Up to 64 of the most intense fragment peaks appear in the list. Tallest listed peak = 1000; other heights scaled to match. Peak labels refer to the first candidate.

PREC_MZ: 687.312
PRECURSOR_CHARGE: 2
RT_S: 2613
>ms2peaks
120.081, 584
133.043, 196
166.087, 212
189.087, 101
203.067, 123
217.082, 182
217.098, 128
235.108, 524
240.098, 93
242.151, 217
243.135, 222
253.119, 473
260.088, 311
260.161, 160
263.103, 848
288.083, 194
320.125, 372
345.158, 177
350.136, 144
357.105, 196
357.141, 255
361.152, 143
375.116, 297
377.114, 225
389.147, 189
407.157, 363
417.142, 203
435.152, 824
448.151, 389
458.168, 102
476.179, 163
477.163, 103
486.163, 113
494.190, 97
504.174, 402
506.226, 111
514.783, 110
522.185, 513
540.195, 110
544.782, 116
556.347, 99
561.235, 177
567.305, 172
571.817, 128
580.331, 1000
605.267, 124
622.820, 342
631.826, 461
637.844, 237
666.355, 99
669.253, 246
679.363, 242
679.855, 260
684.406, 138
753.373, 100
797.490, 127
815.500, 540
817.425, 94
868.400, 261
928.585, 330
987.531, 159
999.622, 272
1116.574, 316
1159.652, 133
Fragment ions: no assignments
Likeliest peptide: no reliable match
Neutral mass: 1372.609 Da

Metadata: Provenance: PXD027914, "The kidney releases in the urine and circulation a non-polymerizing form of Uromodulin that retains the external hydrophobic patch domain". Species of origin: Homo sapiens. Sample details: method: Orbitrap Fusion Lumos, chymotrypsin digest, EThcD. Protein cleavage by chymotrypsin. Precursors were fragmented using HCD.